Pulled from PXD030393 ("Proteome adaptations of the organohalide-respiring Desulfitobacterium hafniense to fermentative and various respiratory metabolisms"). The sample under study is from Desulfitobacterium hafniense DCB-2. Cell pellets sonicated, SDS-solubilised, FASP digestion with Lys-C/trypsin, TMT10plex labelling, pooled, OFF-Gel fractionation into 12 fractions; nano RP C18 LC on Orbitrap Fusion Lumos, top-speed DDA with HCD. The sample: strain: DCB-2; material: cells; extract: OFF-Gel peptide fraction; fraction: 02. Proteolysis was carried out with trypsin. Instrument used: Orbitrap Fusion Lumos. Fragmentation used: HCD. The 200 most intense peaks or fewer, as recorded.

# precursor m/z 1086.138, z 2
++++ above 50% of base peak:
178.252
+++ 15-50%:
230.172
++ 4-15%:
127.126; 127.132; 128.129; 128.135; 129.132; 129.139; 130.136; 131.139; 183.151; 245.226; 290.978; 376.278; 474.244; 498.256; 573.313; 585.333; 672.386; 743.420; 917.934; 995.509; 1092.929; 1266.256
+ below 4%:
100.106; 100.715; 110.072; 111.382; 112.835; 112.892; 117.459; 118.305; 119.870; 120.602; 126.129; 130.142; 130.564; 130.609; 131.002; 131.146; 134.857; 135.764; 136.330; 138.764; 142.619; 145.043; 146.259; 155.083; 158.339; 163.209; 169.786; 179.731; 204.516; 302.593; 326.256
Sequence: [+229.1629]-EDVVAHDFLVSAGLIK[+229.1629]
Posterior probability: 0.90
Alternatives: -
Chemical formula: C94[13C]8H165N21[15N]2O28; Monoisotopic mass: 2170.2403 Da; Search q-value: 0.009
Annotated peaks:
110.072: imm(H)
126.129: tag reporter
127.126: tag reporter
127.132: tag reporter
128.129: tag reporter
128.135: tag reporter
129.132: tag reporter
129.139: tag reporter
130.136: tag reporter
130.142: tag reporter
131.139: tag reporter
131.146: tag reporter
230.172: whole tag
376.278: y1
474.244: b2
573.313: b3
672.386: b4
743.420: b5
995.509: b7